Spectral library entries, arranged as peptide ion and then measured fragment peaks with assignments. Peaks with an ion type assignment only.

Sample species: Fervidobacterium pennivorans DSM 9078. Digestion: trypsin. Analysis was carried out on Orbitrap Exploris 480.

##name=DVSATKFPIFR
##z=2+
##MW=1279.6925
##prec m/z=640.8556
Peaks
120.0810: 32.7 <imm(F)>
159.0767: 7.6 <internal SA>
175.1194: 23.5 <y1>
187.1082: 100.0 <a2>
212.1393: 6.2 <internal TK-H2O>
215.1031: 45.5 <b2>
230.1504: 19.5 <internal TK>
260.1251: 6.5 <internal SAT>
284.1245: 22.8 <b3-H2O>
302.1355: 19.5 <b3>
355.1616: 17.0 <b4-H2O>
490.2932: 7.4 <y8++>
515.2996: 6.2 <y4-NH3>
524.8024: 6.9 <y9-H2O++>
532.3260: 63.7 <y4>
533.8066: 31.9 <y9++>
583.3414: 6.4 <y10++>
679.3945: 74.4 <y5>
749.3814: 7.0 <b7>
807.4892: 44.1 <y6>
908.5375: 55.2 <y7>
979.5749: 25.6 <y8>
1066.6066: 57.8 <y9>
ID confidence: near certain, 99%

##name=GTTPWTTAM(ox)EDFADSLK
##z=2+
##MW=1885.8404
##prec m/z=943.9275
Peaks
120.0806: 97.3 <imm(F)>
147.1124: 39.0 <y1>
159.0913: 33.2 <imm(W)>
242.1135: 43.3 <b3-H2O>
347.2293: 38.3 <y3>
385.1872: 62.5 <internal TPW>
533.2897: 49.8 <y5>
680.3630: 38.4 <y6>
814.3696: 64.6 <y14++>
924.4310: 39.7 <y8>
1007.4653: 30.6 <y9-CH4SO>
1078.5067: 42.4 <y10-CH4SO>
1142.5043: 47.9 <y10>
1179.5513: 52.0 <y11-CH4SO>
1243.5535: 72.8 <y11>
1280.6005: 67.4 <y12-CH4SO>
1344.5977: 100.0 <y12>
ID confidence: near certain, 99%

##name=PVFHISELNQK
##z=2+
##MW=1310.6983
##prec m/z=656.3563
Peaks
120.0807: 25.8 <imm(F)>
129.1022: 62.5 <y1-H2O>
130.0862: 22.5 <y1-NH3>
147.1126: 39.8 <y1>
169.1335: 100.0 <a2>
173.1283: 18.1 <internal IS-CO>
197.1283: 86.5 <b2>
201.1232: 63.8 <internal IS>
223.1553: 13.8 <internal HI-CO>
251.1500: 16.1 <internal HI>
258.1442: 33.7 <y2-NH3>
275.1713: 13.3 <y2>
285.1342: 48.8 <internal FH>
344.1964: 20.0 <b3>
372.1866: 11.9 <y3-NH3>
389.2141: 22.2 <y3>
398.2184: 18.3 <internal FHI>
453.2604: 21.9 <a4>
481.2560: 42.5 <b4>
484.7613: 32.3 <y8++>
502.2979: 16.2 <y4>
558.2956: 25.4 <y9++>
594.3397: 26.0 <b5>
701.3475: 12.9 <y6-NH3>
718.3721: 76.5 <y6>
810.4134: 22.0 <b7>
814.4307: 11.9 <y7-NH3>
831.4564: 71.8 <y7>
923.4963: 20.9 <b8>
951.4898: 10.2 <y8-NH3>
968.5154: 50.9 <y8>
1037.5399: 18.0 <b9>
1115.5833: 37.3 <y9>
ID confidence: near certain, 99%

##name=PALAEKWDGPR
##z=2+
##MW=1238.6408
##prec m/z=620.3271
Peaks
141.1020: 47.9 <a2>
157.1333: 9.3 <internal AL-CO>
159.0915: 2.9 <imm(W)>
169.0969: 100.0 <b2>
175.1187: 6.8 <y1>
185.1284: 11.0 <internal AL>
201.0868: 2.5 <internal AE>
256.1658: 2.5 <internal ALA>
272.1711: 3.3 <y2>
282.1808: 37.5 <b3>
312.1667: 2.8 <y3-NH3>
314.1709: 3.1 <internal LAE>
325.2243: 6.0 <a4>
329.1925: 92.6 <y3>
353.2176: 13.2 <b4>
379.7005: 3.7 <y6++>
444.2202: 12.0 <y4>
454.2669: 3.8 <a5>
479.7402: 10.6 <y8++>
482.2610: 8.6 <b5>
536.2820: 26.3 <y9++>
571.8007: 21.9 <y10++>
610.3537: 4.8 <b6>
611.3221: 3.2 <parent-H2O++>
630.2975: 33.9 <y5>
758.3933: 34.6 <y6>
796.4291: 2.7 <b7>
869.4229: 3.7 <y7-H2O>
887.4352: 43.8 <y7>
911.4598: 12.9 <b8>
958.4724: 72.7 <y8>
1071.5563: 41.1 <y9>
1142.5938: 24.6 <y10>
ID confidence: near certain, 99%